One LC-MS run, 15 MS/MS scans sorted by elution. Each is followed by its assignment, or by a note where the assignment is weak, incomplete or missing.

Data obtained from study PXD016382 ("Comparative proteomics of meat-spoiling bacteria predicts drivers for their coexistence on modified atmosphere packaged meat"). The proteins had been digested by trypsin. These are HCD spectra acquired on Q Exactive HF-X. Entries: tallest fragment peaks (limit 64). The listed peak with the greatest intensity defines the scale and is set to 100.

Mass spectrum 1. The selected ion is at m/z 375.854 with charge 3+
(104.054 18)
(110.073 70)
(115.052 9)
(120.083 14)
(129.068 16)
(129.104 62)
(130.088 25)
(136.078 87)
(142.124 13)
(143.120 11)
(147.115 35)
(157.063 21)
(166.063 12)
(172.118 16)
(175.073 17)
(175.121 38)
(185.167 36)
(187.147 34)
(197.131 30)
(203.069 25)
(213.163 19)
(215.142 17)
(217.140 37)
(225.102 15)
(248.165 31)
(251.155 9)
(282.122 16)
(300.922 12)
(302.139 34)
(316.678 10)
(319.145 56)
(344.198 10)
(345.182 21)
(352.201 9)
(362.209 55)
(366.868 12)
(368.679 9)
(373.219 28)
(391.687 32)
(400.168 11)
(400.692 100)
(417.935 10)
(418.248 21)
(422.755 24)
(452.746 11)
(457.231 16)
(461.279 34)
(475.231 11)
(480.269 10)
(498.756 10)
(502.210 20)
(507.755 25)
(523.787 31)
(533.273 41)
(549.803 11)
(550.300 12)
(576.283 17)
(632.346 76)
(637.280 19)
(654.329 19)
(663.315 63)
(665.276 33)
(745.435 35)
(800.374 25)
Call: GSHYGYVNTK - 95%
Mods: none
Elemental formula: C50H72N14O16
Share of listed intensity explained: 30%
Bond coverage: 6 of 9
Protein's organism: Carnobacterium maltaromaticum
Stretches of unproven order: G1-H3, Y4-G5
Identified fragments:
ion	m/z
imm. Y	136.078
imm. H	110.073
y1-H2O+	129.104
y3+	362.209
y1+	147.115
y4+	461.279
b6+	665.276
y2+	248.165
y1-NH3+	130.088
y3-NH3+	345.182
b5+	502.210
a6+	637.280
b3+	282.122
y3-H2O+	344.198
Probable second peptide in the scan: LTIHSTEGNR [z=3] - y1+ 175.121, b2+ 215.142, y4+ 475.231, y5+ 576.283, y6+ 663.315, y7+ 800.374

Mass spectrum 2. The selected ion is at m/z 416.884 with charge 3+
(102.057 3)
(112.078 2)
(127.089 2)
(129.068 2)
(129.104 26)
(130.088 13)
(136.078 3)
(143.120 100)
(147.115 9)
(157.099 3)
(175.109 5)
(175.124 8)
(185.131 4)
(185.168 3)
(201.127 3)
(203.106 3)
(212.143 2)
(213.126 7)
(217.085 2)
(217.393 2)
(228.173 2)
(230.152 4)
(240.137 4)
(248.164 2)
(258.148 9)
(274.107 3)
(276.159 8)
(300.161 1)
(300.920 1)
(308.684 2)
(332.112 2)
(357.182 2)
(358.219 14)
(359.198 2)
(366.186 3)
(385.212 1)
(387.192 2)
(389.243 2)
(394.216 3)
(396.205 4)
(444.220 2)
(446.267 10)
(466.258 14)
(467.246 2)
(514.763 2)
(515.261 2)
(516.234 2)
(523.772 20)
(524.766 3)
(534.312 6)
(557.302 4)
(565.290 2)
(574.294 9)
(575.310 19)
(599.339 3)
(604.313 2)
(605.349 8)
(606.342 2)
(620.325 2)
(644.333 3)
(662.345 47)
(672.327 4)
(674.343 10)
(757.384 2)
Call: TTDTDVGLRDR - 90%
Mods: none
Elemental formula: C49H85N17O21
Share of listed intensity explained: 17%
Bond coverage: 5 of 10
Protein's organism: Carnobacterium maltaromaticum
Stretches of unproven order: T4-D5, G7-R11
Identified fragments:
ion	m/z
y9++	523.772
y8++	466.258
y6++	358.219
y10++	574.294
a2+	175.109
y5-NH3+	599.339
b2+	203.106
y10-H2O++	565.290
y9-NH3++	515.261
y9-H2O++	514.763
y5++	308.684

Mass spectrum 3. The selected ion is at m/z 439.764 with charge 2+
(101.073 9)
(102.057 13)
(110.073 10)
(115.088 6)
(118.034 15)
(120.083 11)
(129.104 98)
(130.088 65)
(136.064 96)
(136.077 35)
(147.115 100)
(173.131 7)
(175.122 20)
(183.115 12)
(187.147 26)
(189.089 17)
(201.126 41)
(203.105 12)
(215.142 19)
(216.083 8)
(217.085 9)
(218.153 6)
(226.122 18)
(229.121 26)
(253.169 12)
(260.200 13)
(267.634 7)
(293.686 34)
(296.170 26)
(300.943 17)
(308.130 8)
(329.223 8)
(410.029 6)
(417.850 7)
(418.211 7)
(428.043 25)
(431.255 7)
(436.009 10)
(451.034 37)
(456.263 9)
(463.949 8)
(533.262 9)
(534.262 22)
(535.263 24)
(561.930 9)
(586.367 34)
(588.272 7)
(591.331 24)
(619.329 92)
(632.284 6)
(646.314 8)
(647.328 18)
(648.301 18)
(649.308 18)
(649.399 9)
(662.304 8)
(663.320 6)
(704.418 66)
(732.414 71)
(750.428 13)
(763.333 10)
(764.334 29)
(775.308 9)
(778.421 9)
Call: LREGYLK - 45%; or anything else - 55%
Identified fragments:
ion	m/z
y1+	147.115
y1-H2O+	129.104
b5+	619.329
b6+	732.414
a6+	704.418
y1-NH3+	130.088
imm. Y	136.077
a5+	591.331
y2+	260.200
imm. E	102.057
b2-NH3+	253.169
b4+	456.263
p-NH3++	431.255

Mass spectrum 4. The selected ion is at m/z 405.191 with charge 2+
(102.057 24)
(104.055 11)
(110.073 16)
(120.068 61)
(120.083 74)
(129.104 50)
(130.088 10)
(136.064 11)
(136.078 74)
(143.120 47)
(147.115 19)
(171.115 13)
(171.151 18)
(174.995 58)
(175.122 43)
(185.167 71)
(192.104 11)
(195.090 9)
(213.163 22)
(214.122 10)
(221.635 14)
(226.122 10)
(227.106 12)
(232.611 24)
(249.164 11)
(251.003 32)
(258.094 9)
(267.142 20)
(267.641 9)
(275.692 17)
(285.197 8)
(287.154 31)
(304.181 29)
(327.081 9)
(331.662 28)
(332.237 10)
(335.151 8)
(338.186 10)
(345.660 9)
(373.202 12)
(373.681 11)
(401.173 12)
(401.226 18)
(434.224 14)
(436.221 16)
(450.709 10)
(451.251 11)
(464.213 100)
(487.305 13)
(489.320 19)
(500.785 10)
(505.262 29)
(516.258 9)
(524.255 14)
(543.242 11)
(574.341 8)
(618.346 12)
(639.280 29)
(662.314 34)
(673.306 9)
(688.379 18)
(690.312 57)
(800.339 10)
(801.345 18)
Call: unassigned

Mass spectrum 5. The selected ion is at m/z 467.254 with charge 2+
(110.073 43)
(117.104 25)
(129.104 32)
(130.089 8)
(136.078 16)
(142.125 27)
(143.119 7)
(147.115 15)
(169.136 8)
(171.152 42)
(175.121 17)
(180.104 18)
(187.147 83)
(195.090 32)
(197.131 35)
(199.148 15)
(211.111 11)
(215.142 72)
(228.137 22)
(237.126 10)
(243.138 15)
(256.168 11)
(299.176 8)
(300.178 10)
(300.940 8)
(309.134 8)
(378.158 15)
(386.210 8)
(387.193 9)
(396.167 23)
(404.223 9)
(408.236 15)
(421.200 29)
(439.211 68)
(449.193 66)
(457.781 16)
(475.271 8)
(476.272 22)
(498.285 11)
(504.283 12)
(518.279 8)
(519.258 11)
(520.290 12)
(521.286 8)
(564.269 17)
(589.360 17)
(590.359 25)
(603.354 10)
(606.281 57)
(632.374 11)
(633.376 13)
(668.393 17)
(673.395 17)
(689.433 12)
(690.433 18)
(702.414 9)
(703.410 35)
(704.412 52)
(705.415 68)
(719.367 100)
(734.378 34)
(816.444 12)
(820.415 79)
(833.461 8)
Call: ITLSDQEK - 85%; or anything else - 15%
Mods: none
Elemental formula: C39H68N10O16
Share of listed intensity explained: 33%
Bond coverage: 5 of 7
Protein's organism: Carnobacterium maltaromaticum
Stretches of unproven order: S4-D5, Q6-E7
Identified fragments:
ion	m/z
y6+	719.367
a2+	187.147
y7+	820.415
b2+	215.142
y5+	606.281
b2-H2O+	197.131
y1-H2O+	129.104
y1+	147.115
y3+	404.223
y3-NH3+	387.193
y1-NH3+	130.089
y3-H2O+	386.210

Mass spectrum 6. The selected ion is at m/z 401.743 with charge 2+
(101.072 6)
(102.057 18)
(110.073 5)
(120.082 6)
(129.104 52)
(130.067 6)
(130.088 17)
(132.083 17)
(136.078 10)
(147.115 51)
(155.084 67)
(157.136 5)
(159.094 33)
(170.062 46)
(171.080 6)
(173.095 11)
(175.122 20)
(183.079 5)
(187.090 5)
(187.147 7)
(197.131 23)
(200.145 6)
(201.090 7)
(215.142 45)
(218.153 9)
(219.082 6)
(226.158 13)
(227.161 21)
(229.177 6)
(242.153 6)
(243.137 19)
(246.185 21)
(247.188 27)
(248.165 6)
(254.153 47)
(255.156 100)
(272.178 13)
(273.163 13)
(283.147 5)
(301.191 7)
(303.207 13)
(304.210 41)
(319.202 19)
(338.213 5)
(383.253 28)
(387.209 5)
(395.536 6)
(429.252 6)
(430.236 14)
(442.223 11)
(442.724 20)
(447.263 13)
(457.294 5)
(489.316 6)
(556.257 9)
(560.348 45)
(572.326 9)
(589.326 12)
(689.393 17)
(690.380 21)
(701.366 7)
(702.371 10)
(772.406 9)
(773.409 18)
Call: ELLQTAK - 90%
Mods: none
Elemental formula: C35H63N9O12
Share of listed intensity explained: 28%
Bond coverage: 5 of 6
Stretches of unproven order: E1-L2
Identified fragments:
ion	m/z
y1-H2O+	129.104
y1+	147.115
y5+	560.348
a2+	215.142
b2+	243.137
y3+	319.202
a1+	102.057
y1-NH3+	130.088
y4-NH3+	430.236
y4+	447.263
y2+	218.153
y3-H2O+	301.191
imm. Q	101.072
y4-H2O+	429.252
b3-H2O+	338.213
Probable second peptide in the scan: WIEAEDRPGK [z=3] - y4+ 457.294, y5+ 572.326, y6+ 701.366, y7+ 772.406

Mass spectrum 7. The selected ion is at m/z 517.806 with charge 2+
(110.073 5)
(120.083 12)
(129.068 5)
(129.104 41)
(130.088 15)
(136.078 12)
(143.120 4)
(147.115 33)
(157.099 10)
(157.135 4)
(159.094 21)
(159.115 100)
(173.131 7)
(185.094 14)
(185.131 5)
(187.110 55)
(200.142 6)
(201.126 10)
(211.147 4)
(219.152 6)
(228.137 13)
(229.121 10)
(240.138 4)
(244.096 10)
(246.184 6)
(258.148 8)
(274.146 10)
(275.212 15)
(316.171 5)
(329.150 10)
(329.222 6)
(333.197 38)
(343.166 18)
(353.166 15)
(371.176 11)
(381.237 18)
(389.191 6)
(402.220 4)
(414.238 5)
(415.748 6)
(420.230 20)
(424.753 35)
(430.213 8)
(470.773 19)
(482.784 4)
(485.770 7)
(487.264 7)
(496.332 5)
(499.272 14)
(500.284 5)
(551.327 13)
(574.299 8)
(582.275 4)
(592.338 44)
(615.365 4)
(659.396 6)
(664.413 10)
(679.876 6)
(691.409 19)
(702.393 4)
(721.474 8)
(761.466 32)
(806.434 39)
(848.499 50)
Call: SVSPLFEKK - 95%
Mods: none
Elemental formula: C48H79N11O14
Share of listed intensity explained: 51%
Bond coverage: 6 of 8
Stretches of unproven order: S1-V2, F6-E7
Identified fragments:
ion	m/z
a2+	159.115
b2+	187.110
y7+	848.499
y1-H2O+	129.104
y7++	424.753
y1+	147.115
y6+	761.466
y6++	381.237
y1-NH3+	130.088
y2+	275.212
internal-SP	185.094
y4+	551.327
imm. F	120.083
y5+	664.413
internal-SP-CO	157.099
b3+	274.146
internal-EK	258.148
internal-PLFE	487.264
y7-H2O++	415.748
internal-EK-H2O	240.138
internal-PL	211.147

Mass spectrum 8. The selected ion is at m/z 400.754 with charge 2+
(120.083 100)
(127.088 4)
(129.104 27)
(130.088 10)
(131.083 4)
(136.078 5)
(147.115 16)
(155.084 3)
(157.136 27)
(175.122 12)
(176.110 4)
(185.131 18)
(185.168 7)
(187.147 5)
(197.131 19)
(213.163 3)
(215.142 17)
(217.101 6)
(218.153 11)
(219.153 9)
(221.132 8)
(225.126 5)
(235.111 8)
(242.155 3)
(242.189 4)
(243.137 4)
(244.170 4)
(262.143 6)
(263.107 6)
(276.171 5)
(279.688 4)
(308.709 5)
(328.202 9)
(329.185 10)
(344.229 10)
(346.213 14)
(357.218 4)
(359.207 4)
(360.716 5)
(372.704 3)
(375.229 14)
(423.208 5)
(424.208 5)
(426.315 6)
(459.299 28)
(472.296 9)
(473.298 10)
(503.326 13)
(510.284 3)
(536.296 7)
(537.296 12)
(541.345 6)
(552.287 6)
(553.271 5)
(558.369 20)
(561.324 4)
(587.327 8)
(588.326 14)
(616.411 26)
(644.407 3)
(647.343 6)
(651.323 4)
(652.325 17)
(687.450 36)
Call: ELVIQAK - 90%
Mods: none
Elemental formula: C36H65N9O11
Share of listed intensity explained: 26%
Bond coverage: 5 of 6
Protein's organism: Carnobacterium maltaromaticum
Stretches of unproven order: E1-L2
Identified fragments:
ion	m/z
y4+	459.299
y1-H2O+	129.104
y5+	558.369
a2+	215.142
y1+	147.115
y3+	346.213
y2+	218.153
y3-NH3+	329.185
y1-NH3+	130.088
y3-H2O+	328.202
y5-NH3+	541.345
b2-H2O+	225.126
b2+	243.137
y5++	279.688

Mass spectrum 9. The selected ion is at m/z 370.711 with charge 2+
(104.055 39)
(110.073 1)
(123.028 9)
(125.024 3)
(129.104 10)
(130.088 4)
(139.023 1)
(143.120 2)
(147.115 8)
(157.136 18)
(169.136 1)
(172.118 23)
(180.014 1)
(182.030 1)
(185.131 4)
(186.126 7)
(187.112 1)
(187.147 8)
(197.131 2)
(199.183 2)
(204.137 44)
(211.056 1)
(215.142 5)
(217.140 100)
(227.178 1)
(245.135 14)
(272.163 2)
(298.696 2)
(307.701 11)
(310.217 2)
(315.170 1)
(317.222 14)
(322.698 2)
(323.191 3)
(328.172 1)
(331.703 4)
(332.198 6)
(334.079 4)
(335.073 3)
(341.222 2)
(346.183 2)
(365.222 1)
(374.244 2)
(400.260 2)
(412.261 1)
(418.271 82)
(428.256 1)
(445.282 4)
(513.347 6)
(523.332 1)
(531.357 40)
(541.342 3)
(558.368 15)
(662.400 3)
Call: no confident match

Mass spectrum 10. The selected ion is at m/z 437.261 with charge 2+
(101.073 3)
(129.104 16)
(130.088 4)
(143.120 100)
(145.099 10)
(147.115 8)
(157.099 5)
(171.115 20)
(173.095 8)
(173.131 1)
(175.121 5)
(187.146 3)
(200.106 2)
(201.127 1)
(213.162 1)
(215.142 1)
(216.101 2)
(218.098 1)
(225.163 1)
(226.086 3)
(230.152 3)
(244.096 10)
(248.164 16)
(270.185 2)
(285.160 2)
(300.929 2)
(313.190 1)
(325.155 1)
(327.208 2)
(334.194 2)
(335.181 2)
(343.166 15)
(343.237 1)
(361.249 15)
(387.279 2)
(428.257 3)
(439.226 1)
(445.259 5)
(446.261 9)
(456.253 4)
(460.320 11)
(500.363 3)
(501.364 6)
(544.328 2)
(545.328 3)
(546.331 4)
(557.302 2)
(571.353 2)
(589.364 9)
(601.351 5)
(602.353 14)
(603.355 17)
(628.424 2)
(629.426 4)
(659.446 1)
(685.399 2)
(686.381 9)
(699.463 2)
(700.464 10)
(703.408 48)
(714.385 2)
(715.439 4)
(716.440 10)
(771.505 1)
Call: GLNEVLTK - 98%
Mods: none
Elemental formula: C38H68N10O13
Share of listed intensity explained: 66%
Bond coverage: 6 of 7
Protein's organism: Carnobacterium maltaromaticum
Stretches of unproven order: G1-L2
Identified fragments:
ion	m/z
a2+	143.120
y6+	703.408
b2+	171.115
y1-H2O+	129.104
y2+	248.164
y3+	361.249
internal-NEV	343.166
y4+	460.320
internal-NE	244.096
y6-NH3+	686.381
y5+	589.364
y1+	147.115
y1-NH3+	130.088
internal-LNEV	456.253
y2-H2O+	230.152
internal-LT-CO	187.146
internal-NE-H2O	226.086
p-H2O++	428.257
y6-H2O+	685.399
internal-NE-CO	216.101
b3+	285.160
y5-H2O+	571.353
internal-LT	215.142
y3-H2O+	343.237
internal-VL	213.162
internal-NEV-H2O	325.155
Probable second peptide in the scan: GVLGVGVNR [z=2] - b2+ 157.099, y1+ 175.121, b3+ 270.185, b4+ 327.208, y4+ 445.259, y5+ 544.328, y6+ 601.351

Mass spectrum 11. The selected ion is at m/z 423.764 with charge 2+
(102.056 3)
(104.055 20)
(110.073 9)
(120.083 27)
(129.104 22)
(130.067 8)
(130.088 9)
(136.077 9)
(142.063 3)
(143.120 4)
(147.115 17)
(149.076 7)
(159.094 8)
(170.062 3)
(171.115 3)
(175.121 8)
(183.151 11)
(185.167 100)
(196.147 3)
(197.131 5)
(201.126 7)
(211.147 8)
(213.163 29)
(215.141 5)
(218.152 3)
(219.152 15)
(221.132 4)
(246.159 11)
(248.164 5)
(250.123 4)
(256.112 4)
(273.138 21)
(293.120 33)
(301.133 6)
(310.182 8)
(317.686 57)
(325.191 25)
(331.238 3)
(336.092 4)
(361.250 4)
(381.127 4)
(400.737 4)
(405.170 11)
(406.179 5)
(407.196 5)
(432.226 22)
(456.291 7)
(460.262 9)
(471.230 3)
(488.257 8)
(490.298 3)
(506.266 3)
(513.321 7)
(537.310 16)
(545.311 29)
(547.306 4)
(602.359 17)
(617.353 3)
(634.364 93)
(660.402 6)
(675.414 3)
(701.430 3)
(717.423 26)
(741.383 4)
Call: IVPLNYK - 25%; or anything else - 75%
Identified fragments:
ion	m/z
a2+	185.167
y5+	634.364
y5++	317.686
b2+	213.163
internal-PLN	325.191
y1-H2O+	129.104
y1+	147.115
y4+	537.310
internal-PL-CO	183.151
y1-NH3+	130.088
imm. Y	136.077
internal-PL	211.147
y2+	310.182
internal-PLNY	488.257
y3-NH3+	407.196
internal-VP	197.131

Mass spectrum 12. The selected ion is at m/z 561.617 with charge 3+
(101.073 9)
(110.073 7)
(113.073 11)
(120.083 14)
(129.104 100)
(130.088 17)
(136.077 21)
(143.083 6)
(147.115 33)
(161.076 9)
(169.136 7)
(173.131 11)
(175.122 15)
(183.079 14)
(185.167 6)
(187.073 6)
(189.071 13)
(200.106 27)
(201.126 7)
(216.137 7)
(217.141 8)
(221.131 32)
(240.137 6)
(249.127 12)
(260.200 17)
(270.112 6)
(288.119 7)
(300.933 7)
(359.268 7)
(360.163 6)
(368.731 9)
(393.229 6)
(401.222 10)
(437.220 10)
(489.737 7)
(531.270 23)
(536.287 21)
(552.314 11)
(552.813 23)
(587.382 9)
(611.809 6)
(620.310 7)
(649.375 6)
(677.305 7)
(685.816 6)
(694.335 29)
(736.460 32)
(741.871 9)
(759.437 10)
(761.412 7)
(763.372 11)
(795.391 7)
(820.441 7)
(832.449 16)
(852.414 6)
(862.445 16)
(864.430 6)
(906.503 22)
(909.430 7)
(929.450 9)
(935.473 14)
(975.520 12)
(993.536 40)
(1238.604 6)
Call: none found

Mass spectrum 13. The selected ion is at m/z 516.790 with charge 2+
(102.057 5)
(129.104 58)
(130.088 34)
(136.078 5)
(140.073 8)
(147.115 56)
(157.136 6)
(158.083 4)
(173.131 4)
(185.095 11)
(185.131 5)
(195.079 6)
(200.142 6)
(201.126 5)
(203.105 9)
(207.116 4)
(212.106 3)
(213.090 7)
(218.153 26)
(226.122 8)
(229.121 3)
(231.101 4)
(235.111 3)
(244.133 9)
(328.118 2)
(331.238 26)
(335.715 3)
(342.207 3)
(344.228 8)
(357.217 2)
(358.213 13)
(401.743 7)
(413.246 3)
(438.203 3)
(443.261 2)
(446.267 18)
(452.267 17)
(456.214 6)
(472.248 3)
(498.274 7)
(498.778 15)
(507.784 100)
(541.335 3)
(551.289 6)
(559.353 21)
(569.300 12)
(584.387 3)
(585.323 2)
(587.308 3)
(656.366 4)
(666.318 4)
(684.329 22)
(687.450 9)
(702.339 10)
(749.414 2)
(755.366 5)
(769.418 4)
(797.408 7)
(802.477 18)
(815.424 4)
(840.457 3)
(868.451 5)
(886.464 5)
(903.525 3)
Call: DEKTVELAK - 30%; or EDKTVELAK - 20%; or DETKVELAK - 15%; or anything else - 35%
Identified fragments (best match):
ion	m/z
p-H2O++	507.784
y1-H2O+	129.104
y1+	147.115
y1-NH3+	130.088
y2+	218.153
y3+	331.238
b6-H2O+	684.329
y5+	559.353
b6+	702.339
b7-H2O+	797.408
b4-H2O+	456.214
internal-LA-CO	157.136
y2-H2O+	200.142
imm. E	102.057
b8-H2O+	868.451
y2-NH3+	201.126
b8+	886.464
internal-LA	185.131
b7+	815.424
internal-VE	229.121
internal-VELA	413.246
internal-VEL	342.207
y4-NH3+	443.261

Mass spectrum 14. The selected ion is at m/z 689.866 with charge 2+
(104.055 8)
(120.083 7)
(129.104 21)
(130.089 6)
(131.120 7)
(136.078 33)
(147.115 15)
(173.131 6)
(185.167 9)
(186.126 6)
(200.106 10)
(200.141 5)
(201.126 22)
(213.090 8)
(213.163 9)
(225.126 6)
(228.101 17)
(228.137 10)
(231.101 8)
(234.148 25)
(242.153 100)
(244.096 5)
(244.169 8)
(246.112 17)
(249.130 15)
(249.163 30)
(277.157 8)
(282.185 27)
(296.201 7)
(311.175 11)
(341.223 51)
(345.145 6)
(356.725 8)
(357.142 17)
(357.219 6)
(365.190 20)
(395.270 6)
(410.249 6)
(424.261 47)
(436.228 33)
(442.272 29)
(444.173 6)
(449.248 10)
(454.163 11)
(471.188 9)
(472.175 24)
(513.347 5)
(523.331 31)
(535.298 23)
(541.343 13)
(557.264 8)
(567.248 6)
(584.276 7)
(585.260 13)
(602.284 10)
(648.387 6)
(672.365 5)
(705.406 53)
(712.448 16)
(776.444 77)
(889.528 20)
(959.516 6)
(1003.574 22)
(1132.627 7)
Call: none found

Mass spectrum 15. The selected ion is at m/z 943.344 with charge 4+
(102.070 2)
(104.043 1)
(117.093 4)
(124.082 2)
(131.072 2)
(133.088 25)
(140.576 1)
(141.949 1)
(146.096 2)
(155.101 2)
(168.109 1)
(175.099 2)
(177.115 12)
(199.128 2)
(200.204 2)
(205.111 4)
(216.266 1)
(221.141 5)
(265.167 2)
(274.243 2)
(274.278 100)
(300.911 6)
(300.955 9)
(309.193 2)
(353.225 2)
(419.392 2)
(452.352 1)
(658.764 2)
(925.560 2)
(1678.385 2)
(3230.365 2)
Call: none found